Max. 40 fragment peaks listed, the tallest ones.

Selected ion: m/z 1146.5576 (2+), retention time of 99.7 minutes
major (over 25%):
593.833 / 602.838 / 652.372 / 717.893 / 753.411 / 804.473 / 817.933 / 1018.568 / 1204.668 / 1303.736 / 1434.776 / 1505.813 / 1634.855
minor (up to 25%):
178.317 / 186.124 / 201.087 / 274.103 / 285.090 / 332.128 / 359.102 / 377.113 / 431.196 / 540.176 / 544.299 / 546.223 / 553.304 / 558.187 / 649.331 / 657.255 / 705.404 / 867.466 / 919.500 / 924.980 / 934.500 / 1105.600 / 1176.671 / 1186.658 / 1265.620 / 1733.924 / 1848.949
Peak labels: [(285.090, "y2"), (558.187, "y5"), (705.404, "b7"), (540.176, "y5-H2O")]
Proposed sequence: LAGKPTHINVSVVM(+15.99)AEADGTCY
Certainty: about even
Competing matches: none in contention

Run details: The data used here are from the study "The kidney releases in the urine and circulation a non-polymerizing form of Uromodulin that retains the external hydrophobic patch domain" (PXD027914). The sample originates from Homo sapiens. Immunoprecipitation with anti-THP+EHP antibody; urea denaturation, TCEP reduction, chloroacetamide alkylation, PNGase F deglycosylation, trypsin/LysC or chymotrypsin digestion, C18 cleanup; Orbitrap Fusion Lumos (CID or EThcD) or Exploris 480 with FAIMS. Experimental condition: method: Orbitrap Fusion Lumos, trypsin digest, EThcD. Enzyme: trypsin. Fragment ions were generated by HCD.